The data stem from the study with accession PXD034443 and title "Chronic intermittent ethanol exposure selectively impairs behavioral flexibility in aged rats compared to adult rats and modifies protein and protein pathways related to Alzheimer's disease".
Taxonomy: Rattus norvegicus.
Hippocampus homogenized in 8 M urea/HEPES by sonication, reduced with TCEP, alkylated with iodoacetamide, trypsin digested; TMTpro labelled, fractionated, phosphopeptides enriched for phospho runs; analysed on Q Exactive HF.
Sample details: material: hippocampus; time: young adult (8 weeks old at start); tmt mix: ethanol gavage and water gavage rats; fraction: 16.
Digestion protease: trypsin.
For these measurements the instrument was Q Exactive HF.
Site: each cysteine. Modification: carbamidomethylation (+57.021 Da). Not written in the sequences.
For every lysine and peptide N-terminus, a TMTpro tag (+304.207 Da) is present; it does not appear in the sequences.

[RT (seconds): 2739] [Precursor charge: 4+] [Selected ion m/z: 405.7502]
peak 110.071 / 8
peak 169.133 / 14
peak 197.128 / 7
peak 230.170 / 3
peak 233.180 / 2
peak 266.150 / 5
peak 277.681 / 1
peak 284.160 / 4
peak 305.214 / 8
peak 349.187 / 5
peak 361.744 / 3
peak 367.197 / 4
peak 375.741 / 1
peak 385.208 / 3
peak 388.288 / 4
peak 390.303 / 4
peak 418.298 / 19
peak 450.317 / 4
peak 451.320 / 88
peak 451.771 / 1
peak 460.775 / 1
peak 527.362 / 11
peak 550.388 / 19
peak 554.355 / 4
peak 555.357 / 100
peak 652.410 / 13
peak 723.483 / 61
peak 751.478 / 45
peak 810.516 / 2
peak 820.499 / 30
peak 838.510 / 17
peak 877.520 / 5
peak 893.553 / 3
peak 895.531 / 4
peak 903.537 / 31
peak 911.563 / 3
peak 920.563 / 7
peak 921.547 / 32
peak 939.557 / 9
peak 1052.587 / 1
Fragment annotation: 451.320 = y1 +K | 550.388 = y2 +V | 418.298 = b1 +I | 555.357 = b2 +H | 652.410 = b3 +P | 751.478 = b4 +V | 838.510 = b5 +S | 939.557 = b6 +T | 820.499 = b5-H2O | 921.547 = b6-H2O | 1052.587 = b7-H2O | 390.303 = a1 | 527.362 = a2 | 723.483 = a4 | 810.516 = a5 | 911.563 = a6 | 169.133 = internal PV-CO | 197.128 = internal PV | 266.150 = internal PVS-H2O | 284.160 = internal PVS | 385.208 = internal PVST | 110.071 = imm(H) | 305.214 = tag ion
Candidate: IHPVSTMVK
Confidence: 99%
Mods: only the fixed ones | Elemental formula: C61[13C]14H128N14[15N]4O18S | Calculated monoisotopic mass: 1618.9726 Da | Intensity explained: 86% | Bonds covered: 8 of 8 | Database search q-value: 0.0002 | Protein match: L-lactate dehydrogenase B chain (Ldhb, P42123) | Taxon: Rattus norvegicus | Measured neutral mass: 1618.972 Da | Order not shown by the fragments: none